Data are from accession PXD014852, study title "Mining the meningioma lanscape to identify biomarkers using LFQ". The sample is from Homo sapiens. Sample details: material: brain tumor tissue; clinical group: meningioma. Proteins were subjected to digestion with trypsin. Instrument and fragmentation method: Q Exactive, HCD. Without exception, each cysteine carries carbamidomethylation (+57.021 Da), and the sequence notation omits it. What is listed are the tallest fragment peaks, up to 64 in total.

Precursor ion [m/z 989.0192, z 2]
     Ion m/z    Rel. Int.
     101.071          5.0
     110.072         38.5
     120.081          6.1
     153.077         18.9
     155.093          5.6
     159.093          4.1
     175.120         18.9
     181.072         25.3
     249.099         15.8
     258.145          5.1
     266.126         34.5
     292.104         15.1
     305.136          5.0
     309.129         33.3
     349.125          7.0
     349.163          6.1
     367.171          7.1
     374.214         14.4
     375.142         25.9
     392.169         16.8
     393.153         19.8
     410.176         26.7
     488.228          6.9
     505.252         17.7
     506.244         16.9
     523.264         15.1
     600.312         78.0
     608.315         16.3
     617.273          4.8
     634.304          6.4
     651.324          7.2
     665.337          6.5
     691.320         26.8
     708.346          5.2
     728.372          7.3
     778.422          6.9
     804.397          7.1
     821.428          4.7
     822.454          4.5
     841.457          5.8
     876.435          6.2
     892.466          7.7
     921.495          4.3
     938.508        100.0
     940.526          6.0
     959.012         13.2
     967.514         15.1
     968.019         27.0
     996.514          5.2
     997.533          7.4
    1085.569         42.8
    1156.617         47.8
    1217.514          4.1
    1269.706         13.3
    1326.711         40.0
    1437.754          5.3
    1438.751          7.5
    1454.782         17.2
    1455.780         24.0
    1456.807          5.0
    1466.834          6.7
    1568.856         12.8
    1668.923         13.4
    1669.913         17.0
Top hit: (carb)-HQTLQGLAFPLQPEAQR [0.90]
PTMs: carbamylation on the N-terminus | Chemical formula: C87H137N27O26 | Calculated monoisotopic mass: 1976.0228 Da | Mass error: +0.5 ppm | Share of listed intensity explained: 72% | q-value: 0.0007 | Protein: Twinfilin-2 (TWF2, Q6IBS0) | Taxon: Homo sapiens | Observed mass: 1976.024 Da | Order not fixed by the main ion series: P13-E14, A15-Q16
Peak labels:
m/z 101.07: imm Q
m/z 110.07: imm H
m/z 120.08: imm F
m/z 153.08: a1
m/z 175.12: y1
m/z 181.07: b1
m/z 292.10: b2-NH3
m/z 309.13: b2
m/z 374.21: y3
m/z 392.17: b3-H2O
m/z 393.15: b3-NH3
m/z 410.18: b3
m/z 505.25: b4-H2O
m/z 523.26: b4
m/z 600.31: y5
m/z 651.32: b5
m/z 691.32: b6-NH3
m/z 708.35: b6
m/z 728.37: y6
m/z 804.40: b7-NH3
m/z 821.43: b7
m/z 841.46: y7
m/z 892.47: b8
m/z 938.51: y8
m/z 1085.57: y9
m/z 1156.62: y10
m/z 1269.71: y11
m/z 1326.71: y12
m/z 1437.75: y13-NH3
m/z 1438.75: y13-NH3 isotope
m/z 1454.78: y13
m/z 1455.78: y13 isotope
m/z 1668.92: y15
m/z 1669.91: y15 isotope